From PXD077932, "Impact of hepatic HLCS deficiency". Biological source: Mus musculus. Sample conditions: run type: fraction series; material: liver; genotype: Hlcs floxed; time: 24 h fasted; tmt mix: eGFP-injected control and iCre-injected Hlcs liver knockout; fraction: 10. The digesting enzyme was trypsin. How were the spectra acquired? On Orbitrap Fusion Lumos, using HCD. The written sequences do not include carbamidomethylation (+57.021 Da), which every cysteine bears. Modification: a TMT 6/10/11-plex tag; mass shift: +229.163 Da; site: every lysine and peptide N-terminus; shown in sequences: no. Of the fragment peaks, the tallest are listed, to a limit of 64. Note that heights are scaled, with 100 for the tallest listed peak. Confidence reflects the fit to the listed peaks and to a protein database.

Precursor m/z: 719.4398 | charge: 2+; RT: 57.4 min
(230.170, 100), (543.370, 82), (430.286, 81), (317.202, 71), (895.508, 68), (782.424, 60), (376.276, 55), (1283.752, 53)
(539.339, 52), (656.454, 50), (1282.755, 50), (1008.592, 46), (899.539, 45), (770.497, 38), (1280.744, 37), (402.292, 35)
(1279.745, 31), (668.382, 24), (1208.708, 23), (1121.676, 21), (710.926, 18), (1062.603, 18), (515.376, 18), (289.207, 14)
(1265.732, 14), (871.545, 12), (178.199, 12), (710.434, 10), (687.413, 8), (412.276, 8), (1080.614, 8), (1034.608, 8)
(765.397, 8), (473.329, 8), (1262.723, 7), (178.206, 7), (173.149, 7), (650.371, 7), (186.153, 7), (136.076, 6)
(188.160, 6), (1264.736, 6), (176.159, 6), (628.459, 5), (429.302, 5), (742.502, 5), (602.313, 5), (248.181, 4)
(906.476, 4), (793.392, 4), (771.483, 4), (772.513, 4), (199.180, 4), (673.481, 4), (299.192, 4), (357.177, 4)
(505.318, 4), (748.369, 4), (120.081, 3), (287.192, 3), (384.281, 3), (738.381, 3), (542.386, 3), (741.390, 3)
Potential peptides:
1. SIILNEYK | very strong
Modified residues: only the fixed ones; Chemical formula: C61[13C]8H114N12[15N]2O18; Calculated mass: 1436.8645 Da; Cleavages seen: 7 of 7; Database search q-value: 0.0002; Protein match: Polyribonucleotide nucleotidyltransferase 1, mitochondrial (Pnpt1, Q8K1R3); Location: 350-357; Taxon: Mus musculus; Neutral mass: 1436.865 Da; Order taken from the database: none
Fragment assignments: 376.276 is y1; 539.339 is y2; 668.382 is y3; 782.424 is y4; 895.508 is y5; 1008.592 is y6; 1121.676 is y7; 317.202 is b1; 430.286 is b2; 543.370 is b3; 656.454 is b4; 770.497 is b5; 899.539 is b6; 1062.603 is b7; 650.371 is y3-18; 765.397 is y4-17; 412.276 is b2-18; 289.207 is a1; 402.292 is a2; 515.376 is a3; 628.459 is a4; 742.502 is a5; 871.545 is a6; 1034.608 is a7; 710.434 is precursor-18^2+; 710.926 is precursor-17^2+; 357.177 is internal LNE; 136.076 is imm Y; 230.170 is whole tag